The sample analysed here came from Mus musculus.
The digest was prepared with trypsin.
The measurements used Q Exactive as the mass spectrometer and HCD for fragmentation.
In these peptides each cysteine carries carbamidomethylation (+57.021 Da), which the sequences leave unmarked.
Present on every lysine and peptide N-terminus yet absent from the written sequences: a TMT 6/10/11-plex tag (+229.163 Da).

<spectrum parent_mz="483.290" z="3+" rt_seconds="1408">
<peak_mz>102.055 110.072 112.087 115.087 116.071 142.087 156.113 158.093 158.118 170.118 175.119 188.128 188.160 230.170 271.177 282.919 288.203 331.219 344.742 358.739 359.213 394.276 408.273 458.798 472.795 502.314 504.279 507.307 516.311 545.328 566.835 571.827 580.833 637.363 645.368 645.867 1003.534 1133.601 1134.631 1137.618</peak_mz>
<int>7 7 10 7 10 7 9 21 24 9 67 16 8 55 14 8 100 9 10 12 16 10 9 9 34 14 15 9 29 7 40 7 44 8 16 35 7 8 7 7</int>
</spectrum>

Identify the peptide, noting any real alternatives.
EKVESELR
Chance of being right: 99%

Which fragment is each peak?
175.119  y1
288.203  y2
504.279  y4
545.328  y7²⁺
359.213  b1
358.739  b2²⁺
408.273  b3²⁺
472.795  b4²⁺
516.311  b5²⁺
580.833  b6²⁺
158.093  y1-NH3
271.177  y2-NH3
507.307  b5-H2O²⁺
571.827  b6-H2O²⁺
331.219  a1
102.055  E immonium
112.087  R-NH3 immonium
230.170  tag ion

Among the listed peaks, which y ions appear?
y1, y2, y4 and y7.

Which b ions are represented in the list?
b1, b2, b3, b4, b5 and b6.

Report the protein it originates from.
14-3-3 protein theta (Ywhaq, P68254), residues 84 to 91.

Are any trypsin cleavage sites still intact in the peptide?
Cleavage was missed after K2, for a total of 1.